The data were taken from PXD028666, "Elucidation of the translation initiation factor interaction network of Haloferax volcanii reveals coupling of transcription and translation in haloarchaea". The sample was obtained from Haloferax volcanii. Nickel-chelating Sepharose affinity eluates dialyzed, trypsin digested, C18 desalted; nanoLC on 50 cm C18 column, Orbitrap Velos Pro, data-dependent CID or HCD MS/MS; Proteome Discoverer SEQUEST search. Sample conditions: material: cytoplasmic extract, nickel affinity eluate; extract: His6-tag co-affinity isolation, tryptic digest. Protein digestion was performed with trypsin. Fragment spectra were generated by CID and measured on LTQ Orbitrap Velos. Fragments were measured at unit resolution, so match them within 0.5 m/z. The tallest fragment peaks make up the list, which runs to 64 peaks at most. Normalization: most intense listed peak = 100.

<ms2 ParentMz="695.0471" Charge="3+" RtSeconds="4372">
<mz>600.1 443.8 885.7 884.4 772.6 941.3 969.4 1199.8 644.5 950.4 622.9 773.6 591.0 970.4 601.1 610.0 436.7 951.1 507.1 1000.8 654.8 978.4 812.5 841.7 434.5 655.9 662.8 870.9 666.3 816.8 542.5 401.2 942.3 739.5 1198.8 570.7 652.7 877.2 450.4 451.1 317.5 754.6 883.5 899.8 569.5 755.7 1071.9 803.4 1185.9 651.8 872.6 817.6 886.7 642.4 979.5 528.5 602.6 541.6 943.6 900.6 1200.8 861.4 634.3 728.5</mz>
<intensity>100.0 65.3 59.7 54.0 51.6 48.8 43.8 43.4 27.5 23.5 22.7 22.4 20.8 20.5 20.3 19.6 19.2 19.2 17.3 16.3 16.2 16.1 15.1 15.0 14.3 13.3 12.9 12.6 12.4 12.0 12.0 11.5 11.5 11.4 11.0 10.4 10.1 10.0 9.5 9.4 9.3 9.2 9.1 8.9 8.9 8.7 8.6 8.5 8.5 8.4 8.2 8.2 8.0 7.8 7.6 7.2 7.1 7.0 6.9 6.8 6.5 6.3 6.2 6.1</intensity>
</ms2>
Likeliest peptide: AIEHREYLADIGLREIGK
ID confidence: very strong, 99%
Runners-up: none found
Mods: none; Precursor mass error: -1.3 ppm; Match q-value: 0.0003; Order not shown by the fragments: A1-I2, E3-L8, G12-L13, R14-E15, I16-G17
Assigned peaks: y3 317.5 | y5 602.6 | y7 772.6 | y8 885.7 | y8++ 443.8 | y9 1000.8 | y16++ 950.4 | b8++ 507.1 | b9++ 542.5 | b10 1198.8 | b10++ 600.1 | b15++ 884.4 | b17++ 969.4 | y7-H2O 754.6 | b7++ or y12+++ 450.4 | b10-H2O++ or y15+++ 591.0 | y7 13C 773.6 | y8 13C 886.7